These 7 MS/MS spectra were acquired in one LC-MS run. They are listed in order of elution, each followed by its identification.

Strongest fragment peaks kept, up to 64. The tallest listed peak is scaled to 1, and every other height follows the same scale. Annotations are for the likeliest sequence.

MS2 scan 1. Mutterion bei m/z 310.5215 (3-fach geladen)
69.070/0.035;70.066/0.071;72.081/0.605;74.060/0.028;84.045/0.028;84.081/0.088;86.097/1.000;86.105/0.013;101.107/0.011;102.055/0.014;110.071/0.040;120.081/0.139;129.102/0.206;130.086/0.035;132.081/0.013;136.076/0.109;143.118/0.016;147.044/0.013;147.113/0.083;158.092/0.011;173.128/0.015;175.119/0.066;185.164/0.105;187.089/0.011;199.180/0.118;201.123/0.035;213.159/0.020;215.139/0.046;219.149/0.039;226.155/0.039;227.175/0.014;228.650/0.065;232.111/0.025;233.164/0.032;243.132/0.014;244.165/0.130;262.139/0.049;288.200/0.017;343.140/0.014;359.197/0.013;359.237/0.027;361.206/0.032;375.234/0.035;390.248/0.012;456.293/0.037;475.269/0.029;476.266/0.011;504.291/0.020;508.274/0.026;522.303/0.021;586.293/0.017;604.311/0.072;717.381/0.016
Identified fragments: 147.113 = y1, 74.060 = y1²⁺, 244.165 = y2, 475.269 = y4, 604.311 = y5, 359.197 = y6²⁺, 213.159 = b2, 129.102 = y1-H2O, 130.086 = y1-NH3, 226.155 = y2-H2O, 185.164 = a2, 199.180 = internal II-CO, 215.139 = internal IE-CO, 227.175 = internal II, 232.111 = internal CK, 243.132 = internal IE, 70.066 = imm(P), 72.081 = imm(V), 84.045 = imm(E-H2O), 84.081 = imm(K-NH3), 86.097 = imm(L/I), 101.107 = imm(K), 102.055 = imm(E)
Ranked matches:
1) VIIECKPK (secure)
Elemental formula: C42H76N10O11S
Precursor mass error: +1.2 ppm
Matched intensity: 74%
Bonds covered: 5 of 7
Order taken from the database: V1-I2, C5-K6

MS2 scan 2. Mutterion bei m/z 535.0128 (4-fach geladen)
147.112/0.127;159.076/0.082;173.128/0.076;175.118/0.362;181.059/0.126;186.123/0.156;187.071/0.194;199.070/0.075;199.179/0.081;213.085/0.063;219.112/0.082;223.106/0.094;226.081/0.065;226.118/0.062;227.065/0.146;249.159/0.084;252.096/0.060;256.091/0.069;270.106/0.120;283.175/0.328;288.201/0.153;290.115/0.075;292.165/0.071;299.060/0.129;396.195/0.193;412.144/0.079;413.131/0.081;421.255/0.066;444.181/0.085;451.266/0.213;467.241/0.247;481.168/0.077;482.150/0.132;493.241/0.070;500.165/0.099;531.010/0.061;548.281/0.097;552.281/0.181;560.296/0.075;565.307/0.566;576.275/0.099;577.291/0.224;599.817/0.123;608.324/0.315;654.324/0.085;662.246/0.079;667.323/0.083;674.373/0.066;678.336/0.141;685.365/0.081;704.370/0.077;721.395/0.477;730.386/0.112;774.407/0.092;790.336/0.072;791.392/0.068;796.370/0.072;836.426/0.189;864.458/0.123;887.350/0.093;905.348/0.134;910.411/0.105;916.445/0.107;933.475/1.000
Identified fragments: 175.118 = y1, 288.201 = y2, 451.266 = y3, 565.307 = y4, 721.395 = y6, 836.426 = y7, 933.475 = y8, 467.241 = y8²⁺, 608.324 = y11²⁺, 548.281 = y4-NH3, 704.370 = y6-NH3, 916.445 = y8-NH3, 599.817 = y11-NH3²⁺, 226.081 = b2-H2O, 227.065 = b2-NH3, 412.144 = b4-H2O, 413.131 = b4-NH3, 500.165 = b5-NH3, 790.336 = b7-H2O, 159.076 = internal GE-CO, 186.123 = internal GK, 187.071 = internal GE, 213.085 = internal PD, 270.106 = internal PDG, 283.175 = internal PGK, 292.165 = internal YK, 493.241 = internal SYKN
Ranked matches:
1) QDGESYKNPGKPDGVNYIR (probable)
Elemental formula: C92H141N27O32
Precursor mass error: -0.7 ppm
Matched intensity: 60%
Bonds covered: 8 of 18
Order taken from the database: Q1-N8, P9-K11, G14-V15

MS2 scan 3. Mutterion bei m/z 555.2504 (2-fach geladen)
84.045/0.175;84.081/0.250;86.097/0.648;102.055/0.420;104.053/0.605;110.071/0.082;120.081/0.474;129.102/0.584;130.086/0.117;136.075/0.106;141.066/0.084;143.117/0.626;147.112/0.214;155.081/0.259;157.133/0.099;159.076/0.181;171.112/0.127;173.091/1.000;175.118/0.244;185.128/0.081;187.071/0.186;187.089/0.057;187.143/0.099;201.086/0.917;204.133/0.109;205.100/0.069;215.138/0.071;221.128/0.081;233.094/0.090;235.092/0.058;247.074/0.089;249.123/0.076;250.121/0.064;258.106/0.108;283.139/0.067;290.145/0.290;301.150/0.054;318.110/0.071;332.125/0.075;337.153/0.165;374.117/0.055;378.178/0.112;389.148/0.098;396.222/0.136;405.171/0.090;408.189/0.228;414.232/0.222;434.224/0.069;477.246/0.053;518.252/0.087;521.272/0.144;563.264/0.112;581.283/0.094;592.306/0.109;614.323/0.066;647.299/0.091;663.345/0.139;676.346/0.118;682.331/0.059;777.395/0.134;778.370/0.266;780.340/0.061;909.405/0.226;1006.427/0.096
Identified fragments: 147.112 = y1, 250.121 = y2, 337.153 = y3, 408.189 = y4, 521.272 = y5, 592.306 = y6, 663.345 = y7, 778.370 = y8, 909.405 = y9, 201.086 = b2, 332.125 = b3, 129.102 = y1-H2O, 130.086 = y1-NH3, 233.094 = y2-NH3, 173.091 = a2, 141.066 = internal AS-H2O, 157.133 = internal AI-CO, 159.076 = internal AS, 185.128 = internal AI, 187.071 = internal DA, 247.074 = internal MD, 258.106 = internal DAA, 318.110 = internal MDA, 389.148 = internal MDAA, 84.045 = imm(E-H2O), 84.081 = imm(K-NH3), 86.097 = imm(L/I), 102.055 = imm(E), 104.053 = imm(M)
Ranked matches:
1) AEMDAAIASCK (secure)
Elemental formula: C44H76N12O17S2
Precursor mass error: -2.7 ppm
Matched intensity: 62%
Bonds covered: 9 of 10
Order taken from the database: A1-E2

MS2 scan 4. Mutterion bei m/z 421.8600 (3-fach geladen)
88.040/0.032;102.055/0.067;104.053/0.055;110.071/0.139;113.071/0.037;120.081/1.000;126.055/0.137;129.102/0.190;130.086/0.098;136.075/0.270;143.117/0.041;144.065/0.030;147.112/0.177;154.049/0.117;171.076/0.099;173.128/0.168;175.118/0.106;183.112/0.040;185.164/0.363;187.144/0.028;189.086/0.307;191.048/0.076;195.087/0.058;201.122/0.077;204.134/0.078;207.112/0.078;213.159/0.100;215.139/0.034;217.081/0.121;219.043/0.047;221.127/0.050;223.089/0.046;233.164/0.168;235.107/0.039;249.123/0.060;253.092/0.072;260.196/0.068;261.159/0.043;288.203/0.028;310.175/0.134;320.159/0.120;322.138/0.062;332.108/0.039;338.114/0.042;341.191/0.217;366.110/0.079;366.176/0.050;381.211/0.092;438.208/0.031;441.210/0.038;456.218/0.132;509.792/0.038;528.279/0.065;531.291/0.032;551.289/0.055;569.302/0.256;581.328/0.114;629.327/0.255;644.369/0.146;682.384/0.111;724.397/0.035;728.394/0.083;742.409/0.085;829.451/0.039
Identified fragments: 147.112 = y1, 204.134 = y2, 341.191 = y3, 456.218 = y4, 569.302 = y5, 682.384 = y6, 829.451 = y7, 217.081 = b2, 332.108 = b3, 129.102 = y1-H2O, 130.086 = y1-NH3, 438.208 = y4-H2O, 551.289 = y5-H2O, 189.086 = a2, 366.110 = internal DCF, 366.176 = internal LDH, 88.040 = imm(D), 102.055 = imm(E), 110.071 = imm(H), 120.081 = imm(F)
Ranked matches:
1) SEDCFILDHGK (secure)
Elemental formula: C54H82N14O19S
Precursor mass error: -1.6 ppm
Matched intensity: 45%
Bonds covered: 9 of 10
Order taken from the database: S1-E2

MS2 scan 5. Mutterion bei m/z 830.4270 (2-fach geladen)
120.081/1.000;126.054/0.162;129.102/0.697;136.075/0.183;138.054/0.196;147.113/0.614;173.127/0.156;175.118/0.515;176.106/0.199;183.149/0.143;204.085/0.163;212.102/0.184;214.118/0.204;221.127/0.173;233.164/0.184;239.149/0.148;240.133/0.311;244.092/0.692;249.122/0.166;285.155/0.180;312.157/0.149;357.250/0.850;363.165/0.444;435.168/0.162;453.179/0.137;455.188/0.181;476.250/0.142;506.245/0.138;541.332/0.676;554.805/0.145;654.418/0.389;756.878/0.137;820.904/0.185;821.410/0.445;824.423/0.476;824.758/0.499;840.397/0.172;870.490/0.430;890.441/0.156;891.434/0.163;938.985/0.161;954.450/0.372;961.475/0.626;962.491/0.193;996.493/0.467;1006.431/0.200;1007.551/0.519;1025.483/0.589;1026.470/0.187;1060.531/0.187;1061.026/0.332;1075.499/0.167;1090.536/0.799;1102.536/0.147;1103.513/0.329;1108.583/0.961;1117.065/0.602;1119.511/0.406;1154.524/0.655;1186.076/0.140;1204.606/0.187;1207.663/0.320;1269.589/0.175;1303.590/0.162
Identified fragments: 147.113 = y1, 357.250 = y3, 541.332 = y5, 654.418 = y6, 870.490 = y8, 1007.551 = y9, 1108.583 = y10, 554.805 = y10²⁺, 1207.663 = y11, 756.878 = y14²⁺, 249.122 = b2, 453.179 = b4, 1006.431 = b9, 1119.511 = b10, 1303.590 = b12, 129.102 = y1-H2O, 435.168 = b4-H2O, 221.127 = a2, 821.410 = p-H2O²⁺, 455.188 = internal THTD, 120.081 = imm(F)
Ranked matches:
1) FTCTVTHTDLPSPLK (secure)
Elemental formula: C74H118N18O23S
Precursor mass error: +3.4 ppm
Matched intensity: 41%
Bonds covered: 10 of 14
Order taken from the database: C3-T4, T8-D9, P11-S12, P13-L14
Probable second peptide in the scan: AGDFLEANYM(ox)NLQR [z=2] - 175.118 = y1, 244.092 = b3, 840.397 = y6, 1025.483 = y8, 1154.524 = y9

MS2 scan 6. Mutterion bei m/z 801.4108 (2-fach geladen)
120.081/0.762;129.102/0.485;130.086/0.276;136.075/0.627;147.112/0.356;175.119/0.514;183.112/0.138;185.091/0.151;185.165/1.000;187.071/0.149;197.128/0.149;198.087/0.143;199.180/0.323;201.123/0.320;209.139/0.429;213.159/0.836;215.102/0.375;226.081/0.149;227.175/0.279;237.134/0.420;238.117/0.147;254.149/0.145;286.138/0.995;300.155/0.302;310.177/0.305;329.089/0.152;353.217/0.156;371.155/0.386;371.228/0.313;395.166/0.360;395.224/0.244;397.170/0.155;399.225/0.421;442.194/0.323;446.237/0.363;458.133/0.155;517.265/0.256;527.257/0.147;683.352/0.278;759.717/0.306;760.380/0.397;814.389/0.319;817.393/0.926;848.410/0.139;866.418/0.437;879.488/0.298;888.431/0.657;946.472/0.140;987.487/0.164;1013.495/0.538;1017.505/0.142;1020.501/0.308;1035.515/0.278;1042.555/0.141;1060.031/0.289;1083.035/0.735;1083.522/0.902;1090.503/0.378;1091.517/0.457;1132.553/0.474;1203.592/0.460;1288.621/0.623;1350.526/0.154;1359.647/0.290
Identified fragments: 147.112 = y1, 446.237 = y5, 517.265 = y6, 760.380 = y8, 817.393 = y9, 888.431 = y10, 987.487 = y11, 1090.503 = y12, 1203.592 = y13, 215.102 = b2, 286.138 = b3, 399.225 = b4, 129.102 = y1-H2O, 130.086 = y1-NH3, 201.123 = y2-NH3, 371.228 = a4, 300.155 = internal DAI
Ranked matches:
1) VDAILCVAGGWAGGNAK (secure)
Elemental formula: C70H112N20O21S
Precursor mass error: +2.4 ppm
Matched intensity: 32%
Bonds covered: 11 of 16
Order taken from the database: V1-D2, G10-W11, G13-A16

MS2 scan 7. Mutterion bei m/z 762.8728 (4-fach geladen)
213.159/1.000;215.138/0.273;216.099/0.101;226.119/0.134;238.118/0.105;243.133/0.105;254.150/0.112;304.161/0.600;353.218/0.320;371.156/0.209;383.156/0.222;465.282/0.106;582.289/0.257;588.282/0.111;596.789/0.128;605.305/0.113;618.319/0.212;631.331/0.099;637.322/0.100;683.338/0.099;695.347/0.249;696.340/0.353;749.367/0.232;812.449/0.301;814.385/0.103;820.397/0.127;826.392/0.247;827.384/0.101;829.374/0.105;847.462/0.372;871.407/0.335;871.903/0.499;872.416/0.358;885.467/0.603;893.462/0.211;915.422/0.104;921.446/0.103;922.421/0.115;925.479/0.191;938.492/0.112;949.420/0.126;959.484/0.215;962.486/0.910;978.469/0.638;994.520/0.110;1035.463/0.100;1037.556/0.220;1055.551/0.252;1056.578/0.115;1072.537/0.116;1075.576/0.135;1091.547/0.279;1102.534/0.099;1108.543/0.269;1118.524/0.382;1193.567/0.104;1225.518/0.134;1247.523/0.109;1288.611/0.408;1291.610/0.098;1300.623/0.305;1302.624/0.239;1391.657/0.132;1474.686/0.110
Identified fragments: 304.161 = y2, 618.319 = y5, 749.367 = y6, 820.397 = y7, 921.446 = y8, 978.469 = y9, 1091.547 = y10, 1391.657 = y14, 696.340 = y14²⁺, 213.159 = b2, 812.449 = b7, 1037.556 = b10, 226.119 = internal PGA
Ranked matches:
1) VLEDNKLPGAICSLTCGGADIGTAMAKDER (probable)
Elemental formula: C126H214N36O45S3
Precursor mass error: -3.4 ppm
Matched intensity: 29%
Bonds covered: 11 of 29
Order taken from the database: V1-L2, E3-L7, P8-A10, I11-C16, G17-D20, A26-D28, E29-R30

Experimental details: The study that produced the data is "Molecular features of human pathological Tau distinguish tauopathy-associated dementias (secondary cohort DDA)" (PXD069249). Species sampled: Homo sapiens. Pathological Tau was isolated from post-mortem brain tissue of people with different tauopathies to find disease-specific molecular features. This subset compares progressive supranuclear palsy, corticobasal degeneration and Pick's disease in one brain region (Brodmann area 39). Sample details: material: brain tissue, Brodmann area 39; extract: sarkosyl-insoluble fraction; clinical group: progressive supranuclear palsy. Peptides were generated by digestion with trypsin. The instrument was Q Exactive HF, and the fragmentation method was HCD.